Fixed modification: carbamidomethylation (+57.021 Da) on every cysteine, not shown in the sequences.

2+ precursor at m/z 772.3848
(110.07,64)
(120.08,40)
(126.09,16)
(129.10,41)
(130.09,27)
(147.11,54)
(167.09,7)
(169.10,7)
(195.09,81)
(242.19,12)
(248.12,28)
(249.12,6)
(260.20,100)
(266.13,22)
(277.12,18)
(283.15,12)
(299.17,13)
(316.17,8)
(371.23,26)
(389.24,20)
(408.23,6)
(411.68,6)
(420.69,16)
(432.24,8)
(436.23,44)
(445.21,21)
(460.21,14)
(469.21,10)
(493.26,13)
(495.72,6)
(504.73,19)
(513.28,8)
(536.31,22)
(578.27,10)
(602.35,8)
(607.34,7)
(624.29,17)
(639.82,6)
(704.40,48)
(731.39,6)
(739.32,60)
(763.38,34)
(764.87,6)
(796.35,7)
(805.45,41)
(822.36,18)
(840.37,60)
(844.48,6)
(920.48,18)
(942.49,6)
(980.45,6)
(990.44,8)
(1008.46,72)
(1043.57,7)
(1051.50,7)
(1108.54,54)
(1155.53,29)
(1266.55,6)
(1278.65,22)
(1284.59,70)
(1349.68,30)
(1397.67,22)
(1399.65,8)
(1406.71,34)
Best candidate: HGAK[+42.0106]GMDTPAFELK [0.99]
Molecular formula: C68H106N18O21S; Precursor error: +3.2 ppm; Bond coverage: 13 of 13; Protein match: Histidine--tRNA ligase, mitochondrial (HARS2, P49590); Protein positions: 88-101; Observed mass: 1542.755 Da; Residues the ladder does not order: none
Matched peaks: 147.11 -> y1, 260.20 -> y2, 389.24 -> y3, 536.31 -> y4, 607.34 -> y5, 704.40 -> y6, 805.45 -> y7, 920.48 -> y8, 1108.54 -> y10, 1278.65 -> y11, 639.82 -> y11^2, 1349.68 -> y12, 1406.71 -> y13, 195.09 -> b2, 266.13 -> b3, 436.23 -> b4, 493.26 -> b5, 624.29 -> b6, 739.32 -> b7, 840.37 -> b8, 420.69 -> b8^2, 469.21 -> b9^2, 1008.46 -> b10, 504.73 -> b10^2, 1155.53 -> b11, 578.27 -> b11^2, 1397.67 -> b13, 129.10 -> y1-H2O, 130.09 -> y1-NH3, 242.19 -> y2-H2O, 371.23 -> y3-H2O, 248.12 -> b3-H2O, 822.36 -> b8-H2O, 411.68 -> b8-H2O^2, 460.21 -> b9-H2O^2, 990.44 -> b10-H2O, 1266.55 -> b12-H2O, 167.09 -> a2, 408.23 -> a4, 763.38 -> parent-H2O^2, 169.10 -> int PA, 277.12 -> int FE, 299.17 -> int GAK[+42.0106], 316.17 -> int PAF, 445.21 -> int PAFE, 110.07 -> imm(H), 120.08 -> imm(F), 126.09 -> imm(K(ac)-NH3)

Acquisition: The origin of the sample is Homo sapiens. Protease: trypsin. Which fragmentation method? HCD.